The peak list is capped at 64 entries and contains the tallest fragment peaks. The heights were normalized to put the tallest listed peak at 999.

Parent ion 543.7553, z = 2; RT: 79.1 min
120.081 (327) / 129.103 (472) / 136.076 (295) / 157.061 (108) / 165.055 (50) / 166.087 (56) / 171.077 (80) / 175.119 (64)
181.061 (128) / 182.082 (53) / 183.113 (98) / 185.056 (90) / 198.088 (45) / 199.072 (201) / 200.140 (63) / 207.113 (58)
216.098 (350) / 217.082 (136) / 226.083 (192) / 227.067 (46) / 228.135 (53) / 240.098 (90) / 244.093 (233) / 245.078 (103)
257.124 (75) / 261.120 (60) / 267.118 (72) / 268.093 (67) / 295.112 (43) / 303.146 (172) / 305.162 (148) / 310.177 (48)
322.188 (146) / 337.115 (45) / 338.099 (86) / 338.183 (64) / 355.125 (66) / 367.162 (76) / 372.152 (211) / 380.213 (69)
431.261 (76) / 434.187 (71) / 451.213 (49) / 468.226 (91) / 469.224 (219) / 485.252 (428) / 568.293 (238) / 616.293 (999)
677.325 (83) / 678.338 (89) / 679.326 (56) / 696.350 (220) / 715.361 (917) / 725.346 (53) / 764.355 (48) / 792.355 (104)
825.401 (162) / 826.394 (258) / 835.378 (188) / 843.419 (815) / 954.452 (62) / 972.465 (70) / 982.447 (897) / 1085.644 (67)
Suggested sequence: NEQVMYRF - 99%
Modifications: none | Theoretical neutral mass: 1085.4964 Da | Mass error: -0.3 ppm | Share of listed intensity explained: 54% | Backbone bonds with an ion: 7 of 7 | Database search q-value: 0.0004 | From protein: Phosphatidylinositol 3,4,5-trisphosphate-dependent Rac exchanger 1 protein (PREX1, Q8TCU6) | Position in protein: 487-494 | Observed mass: 1085.496 Da | Residues whose order the peaks leave open: none
Peak assignments: 166.087 (y1), 322.188 (y2), 485.252 (y3), 616.293 (y4), 715.361 (y5), 843.419 (y6), 972.465 (y7), 244.093 (b2), 372.152 (b3), 305.162 (y2-NH3), 468.226 (y3-NH3), 826.394 (y6-NH3), 954.452 (y7-H2O), 226.083 (b2-H2O), 227.067 (b2-NH3), 355.125 (b3-NH3), 216.098 (a2), 200.140 (internal QV-CO), 228.135 (internal QV), 267.118 (internal MY-CO), 295.112 (internal MY), 451.213 (internal MYR), 120.081 (imm F), 136.076 (imm Y)

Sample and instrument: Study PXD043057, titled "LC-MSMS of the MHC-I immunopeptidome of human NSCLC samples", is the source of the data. Biological source: Homo sapiens. Frozen tumor tissue homogenized in CHAPS lysis buffer; MHC I complexes immunoprecipitated with W6/32 antibody beads, acid-eluted, peptides desalted on C18 stage tips; label-free nanoLC-MS/MS (C18, positive mode) on Q Exactive HF or Orbitrap Exploris 480. Conditions of this sample: material: lung tumor tissue; clinical group: non-small cell lung carcinoma; extract: MHC class I immunoprecipitation (W6/32), eluted peptides. The samples were not digested with a protease.